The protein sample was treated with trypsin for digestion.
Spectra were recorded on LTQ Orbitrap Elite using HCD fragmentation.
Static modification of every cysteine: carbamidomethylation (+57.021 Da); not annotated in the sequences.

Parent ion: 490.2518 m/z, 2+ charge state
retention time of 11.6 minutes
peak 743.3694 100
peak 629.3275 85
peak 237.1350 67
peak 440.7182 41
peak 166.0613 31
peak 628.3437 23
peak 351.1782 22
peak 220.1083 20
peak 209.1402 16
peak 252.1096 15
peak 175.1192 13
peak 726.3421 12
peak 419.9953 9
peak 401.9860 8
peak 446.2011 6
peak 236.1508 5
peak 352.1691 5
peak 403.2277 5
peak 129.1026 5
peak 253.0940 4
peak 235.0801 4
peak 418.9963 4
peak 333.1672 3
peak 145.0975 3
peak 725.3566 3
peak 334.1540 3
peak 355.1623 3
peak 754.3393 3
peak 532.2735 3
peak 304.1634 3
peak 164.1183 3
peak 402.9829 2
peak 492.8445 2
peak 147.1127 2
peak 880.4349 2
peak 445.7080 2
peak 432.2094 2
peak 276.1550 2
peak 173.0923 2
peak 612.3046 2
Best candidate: VHNPQ[+0.9840]VER 99%
Monoisotopic mass: 978.4883 Da
Precursor mass error: +0.8 ppm
Cleavages seen: 7 of 7
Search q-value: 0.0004
Order not fixed by the main ion series: none
Interpreted peaks: 175.1192 y1, 209.1402 a2, 237.1350 b2, 252.1096 int. HN, 304.1634 y2, 333.1672 b3-H2O, 334.1540 b3-NH3, 351.1782 b3, 403.2277 y3, 432.2094 y7-NH3++, 440.7182 y7++, 532.2735 y4, 612.3046 y5-NH3, 629.3275 y5, 725.3566 y6-H2O, 726.3421 y6-NH3, 743.3694 y6, 880.4349 y7